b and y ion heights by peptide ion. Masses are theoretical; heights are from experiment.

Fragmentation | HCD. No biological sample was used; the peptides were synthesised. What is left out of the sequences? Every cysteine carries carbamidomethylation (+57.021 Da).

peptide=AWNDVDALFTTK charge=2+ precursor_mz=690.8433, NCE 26
```
(147.1128 | 2) <y_1>
(248.1605 | 5) <y_2>
(258.1237 | 62) <b_2>
(349.2082 | 13) <y_3>
(372.1666 | 8) <b_3>
(487.1936 | 14) <b_4>
(496.2766 | 15) <y_4>
(562.2852 | 3) <y_10^2+>
(586.2620 | 6) <b_5>
(609.3607 | 8) <y_5>
(655.3248 | 7) <y_11^2+>
(680.3978 | 13) <y_6>
(701.2889 | 2) <b_6>
(772.3260 | 1) <b_7>
(795.4247 | 50) <y_7>
(885.4101 | 2) <b_8>
(894.4931 | 23) <y_8>
(1009.5201 | 31) <y_9>
(1032.4785 | 1) <b_9>
(1123.5630 | 100) <y_10>
```

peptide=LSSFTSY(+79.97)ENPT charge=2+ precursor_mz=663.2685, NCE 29
```
(201.1234 | 7) <b_2>
(217.1183 | 100) <y_2>
(288.1554 | 3) <b_3>
(331.1612 | 4) <y_3>
(536.2715 | 4) <b_5>
(623.3035 | 4) <b_6>
(866.3332 | 3) <b_7>
(891.3132 | 3) <y_7>
(995.3758 | 7) <b_8>
(1109.4187 | 12) <b_9>
```

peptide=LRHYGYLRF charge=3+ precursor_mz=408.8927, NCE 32
```
(166.0863 | 9) <y_1>
(204.1293 | 17) <b_3^2+>
(270.1924 | 47) <b_2>
(285.6610 | 4) <b_4^2+>
(299.6710 | 1) <y_4^2+>
(314.1717 | 10) <b_5^2+>
(322.1874 | 4) <y_2>
(395.7034 | 3) <b_6^2+>
(407.2514 | 96) <b_3>
(409.7134 | 1) <y_6^2+>
(435.2714 | 34) <y_3>
(452.2454 | 1) <b_7^2+>
(478.2429 | 4) <y_7^2+>
(556.2934 | 13) <y_8^2+>
(570.3147 | 3) <b_4>
(598.3348 | 34) <y_4>
(627.3362 | 13) <b_5>
(655.3562 | 100) <y_5>
(790.3995 | 3) <b_6>
(818.4196 | 18) <y_6>
```

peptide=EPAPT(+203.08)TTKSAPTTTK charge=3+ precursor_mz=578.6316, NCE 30
```
(147.1128 | 37) <y_1>
(227.1026 | 8) <b_2>
(248.1605 | 53) <y_2>
(274.1579 | 12) <y_5^2+>
(298.1397 | 7) <b_3>
(349.2082 | 30) <y_3>
(417.2400 | 2) <y_8^2+>
(450.2558 | 13) <y_4>
(467.7638 | 5) <y_9^2+>
(518.2877 | 20) <y_10^2+>
(547.3086 | 100) <y_5>
(618.3457 | 70) <y_6>
(670.3512 | 6) <y_11^2+>
(705.3777 | 74) <y_7>
(718.8776 | 19) <y_12^2+>
(754.3961 | 11) <y_13^2+>
(833.4727 | 39) <y_8>
(934.5204 | 39) <y_9>
(1035.5681 | 30) <y_10>
```

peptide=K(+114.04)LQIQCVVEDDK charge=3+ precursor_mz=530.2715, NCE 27
```
(147.1128 | 8) <y_1>
(242.6475 | 4) <b_3^2+>
(262.1397 | 17) <y_2>
(299.1896 | 4) <b_4^2+>
(303.1425 | 7) <y_5^2+>
(356.2292 | 12) <b_2>
(363.2189 | 12) <b_5^2+>
(377.1667 | 10) <y_3>
(432.6920 | 6) <y_7^2+>
(443.2342 | 14) <b_6^2+>
(484.2878 | 44) <b_3>
(492.7684 | 3) <b_7^2+>
(496.7213 | 4) <y_8^2+>
(506.2093 | 35) <y_4>
(553.2634 | 3) <y_9^2+>
(597.3719 | 36) <b_4>
(605.2777 | 100) <y_5>
(704.3461 | 48) <y_6>
(725.4304 | 24) <b_5>
(864.3768 | 67) <y_7>
(885.4611 | 17) <b_6>
(984.5295 | 6) <b_7>
(992.4354 | 5) <y_8>
```

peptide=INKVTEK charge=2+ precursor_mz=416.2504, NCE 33
```
(147.1128 | 100) <y_1>
(228.1343 | 19) <b_2>
(276.1554 | 26) <y_2>
(302.6869 | 5) <y_5^2+>
(359.7083 | 34) <y_6^2+>
(377.2031 | 77) <y_3>
(455.2976 | 8) <b_4>
(476.2715 | 54) <y_4>
(604.3665 | 51) <y_5>
(685.3879 | 6) <b_6>
(718.4094 | 88) <y_6>
```

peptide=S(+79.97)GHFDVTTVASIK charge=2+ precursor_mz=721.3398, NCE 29
```
(147.1128 | 25) <y_1>
(260.1969 | 15) <y_2>
(347.2289 | 23) <y_3>
(362.0860 | 35) <b_3>
(418.2660 | 21) <y_4>
(509.1544 | 10) <b_4>
(512.7104 | 6) <b_9^2+>
(517.3344 | 6) <y_5>
(548.2289 | 5) <b_10^2+>
(609.3299 | 45) <y_11^2+>
(618.3821 | 9) <y_6>
(624.1814 | 12) <b_5>
(637.8406 | 16) <y_12^2+>
(719.4298 | 29) <y_7>
(723.2498 | 10) <b_6>
(818.4982 | 20) <y_8>
(824.2975 | 2) <b_7>
(925.3452 | 3) <b_8>
(933.5251 | 50) <y_9>
(1024.4136 | 4) <b_9>
(1080.5935 | 100) <y_10>
(1182.4827 | 4) <b_11>
```

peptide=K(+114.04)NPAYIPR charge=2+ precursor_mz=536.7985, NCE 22
```
(175.1190 | 3) <y_1>
(272.1717 | 11) <y_2>
(357.1881 | 30) <b_2>
(358.7081 | 2) <y_6^2+>
(385.2558 | 7) <y_3>
(525.2780 | 3) <b_4>
(548.3191 | 6) <y_4>
(619.3562 | 2) <y_5>
(688.3413 | 7) <b_5>
(716.4090 | 100) <y_6>
(801.4254 | 11) <b_6>
```

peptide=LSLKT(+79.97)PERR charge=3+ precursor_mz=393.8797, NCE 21
```
(166.1137 | 3) <y_2^2+>
(175.1190 | 3) <y_1>
(201.1234 | 11) <b_2>
(279.1613 | 44) <y_4^2+>
(331.2201 | 2) <y_2>
(369.6684 | 3) <y_5^2+>
(433.7158 | 13) <y_6^2+>
(490.2579 | 50) <y_7^2+>
(533.7739 | 100) <y_8^2+>
(557.3154 | 5) <y_4>
(623.3164 | 4) <b_5>
(738.3294 | 2) <y_5>
```

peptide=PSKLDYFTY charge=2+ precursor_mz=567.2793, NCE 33
```
(182.0812 | 100) <y_1>
(185.0921 | 9) <b_2>
(283.1288 | 89) <y_2>
(313.1870 | 23) <b_3>
(352.6843 | 3) <b_6^2+>
(426.2185 | 4) <b_7^2+>
(426.2711 | 8) <b_4>
(430.1973 | 3) <y_3>
(476.7424 | 8) <b_8^2+>
(541.2980 | 27) <b_5>
(704.3614 | 25) <b_6>
(821.3716 | 2) <y_6>
(851.4298 | 36) <b_7>
(949.4666 | 4) <y_7>
(952.4775 | 12) <b_8>
(1036.4985 | 7) <y_8>
```

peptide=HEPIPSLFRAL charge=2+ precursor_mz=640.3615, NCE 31
```
(267.1088 | 58) <b_2>
(402.2423 | 4) <y_7^2+>
(477.2456 | 2) <b_4>
(706.4246 | 1) <y_6>
(803.4774 | 19) <y_7>
(916.5615 | 2) <y_8>
(1013.6143 | 100) <y_9>
(1142.6569 | 7) <y_10>
```